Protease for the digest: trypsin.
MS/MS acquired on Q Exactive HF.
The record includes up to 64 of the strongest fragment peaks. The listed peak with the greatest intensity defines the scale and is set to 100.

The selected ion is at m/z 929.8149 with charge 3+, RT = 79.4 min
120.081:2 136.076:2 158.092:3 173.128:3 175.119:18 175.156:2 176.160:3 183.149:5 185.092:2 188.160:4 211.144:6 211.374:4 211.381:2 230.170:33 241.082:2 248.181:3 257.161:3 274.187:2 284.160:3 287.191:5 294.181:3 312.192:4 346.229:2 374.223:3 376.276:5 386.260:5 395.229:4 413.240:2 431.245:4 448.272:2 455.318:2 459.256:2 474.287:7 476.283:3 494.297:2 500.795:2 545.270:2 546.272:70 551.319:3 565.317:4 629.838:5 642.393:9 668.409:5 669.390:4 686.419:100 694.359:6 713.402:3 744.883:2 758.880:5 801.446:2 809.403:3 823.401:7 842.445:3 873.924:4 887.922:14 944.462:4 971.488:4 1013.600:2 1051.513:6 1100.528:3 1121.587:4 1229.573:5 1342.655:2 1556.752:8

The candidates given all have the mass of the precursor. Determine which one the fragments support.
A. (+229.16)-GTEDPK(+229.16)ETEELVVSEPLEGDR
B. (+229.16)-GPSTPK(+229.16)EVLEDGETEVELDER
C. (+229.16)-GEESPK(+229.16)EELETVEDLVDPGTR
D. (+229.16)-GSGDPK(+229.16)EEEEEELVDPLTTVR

D, peptide (+229.16)-GSGDPK(+229.16)EEEEEELVDPLTTVR. b and y ion matches: 2 for A, 3 for B, 3 for C and 20 for D.

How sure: 0.99
Ions assigned:
| m/z | ion |
|---|---|
| 175.119 | y1 +R |
| 274.187 | y2 +V |
| 476.283 | y4 +TT |
| 686.419 | y6 +PL |
| 801.446 | y7 +D |
| 1013.600 | y9 +LV |
| 1121.587 | y17++ |
| 287.191 | b1 +(+229.16)-G |
| 374.223 | b2 +S |
| 431.245 | b3 +G |
| 546.272 | b4 +D |
| 500.795 | b6++ +PK(+229.16) |
| 565.317 | b7++ +E |
| 629.838 | b8++ +E |
| 694.359 | b9++ +E |
| 758.880 | b10++ +E |
| 823.401 | b11++ +E |
| 887.922 | b12++ +E |
| 944.462 | b13++ +L |
| 1051.513 | b15++ +VD |
| 158.092 | y1-NH3 |
| 257.161 | y2-NH3 |
| 459.256 | y4-NH3 |
| 668.409 | y6-H2O |
| 669.390 | y6-NH3 |
| 346.229 | a2 |
| 183.149 | int. PL-CO |
| 211.144 | int. PL |
| 294.181 | int. PLT-H2O |
| 312.192 | int. PLT |
| 413.240 | int. PLTT |
| 455.318 | int. PK(+229.16) |
| 713.402 | int. PK(+229.16)EE |
| 842.445 | int. PK(+229.16)EEE |
| 971.488 | int. PK(+229.16)EEEE |
| 230.170 | intact tag |